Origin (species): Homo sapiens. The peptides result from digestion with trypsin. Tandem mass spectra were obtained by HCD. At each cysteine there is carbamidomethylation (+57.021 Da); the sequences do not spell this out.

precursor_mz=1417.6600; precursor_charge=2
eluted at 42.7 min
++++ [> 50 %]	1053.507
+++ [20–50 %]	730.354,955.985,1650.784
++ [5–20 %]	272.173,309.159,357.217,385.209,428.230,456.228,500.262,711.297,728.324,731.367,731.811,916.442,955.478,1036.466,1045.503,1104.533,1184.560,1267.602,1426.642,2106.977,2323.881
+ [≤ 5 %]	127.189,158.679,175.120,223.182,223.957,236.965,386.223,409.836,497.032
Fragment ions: 175.120: y1; 272.173: y2; 309.159: int(NPP); 357.217: a4; 385.209: b4; 456.228: int(PPNF); 500.262: y4; 711.297: b7-NH3; 728.324: b7; 730.354: y6; 916.442: y8; 1036.466: b10; 1053.507: y19++; 1104.533: y10; 1267.602: y11; 1650.784: y15
What it could be:
1. VADVNDNPPNFPQASYSTSVTENNPR selected as M+1, 0.80
2. VADVNDNPPN[+0.9840]FPQASYSTSVTENNPR, 0.05
Deamidation and a 13C precursor both add about 1 Da.
Organism: Homo sapiens; Observed mass: 2833.305 Da (M+1 peak)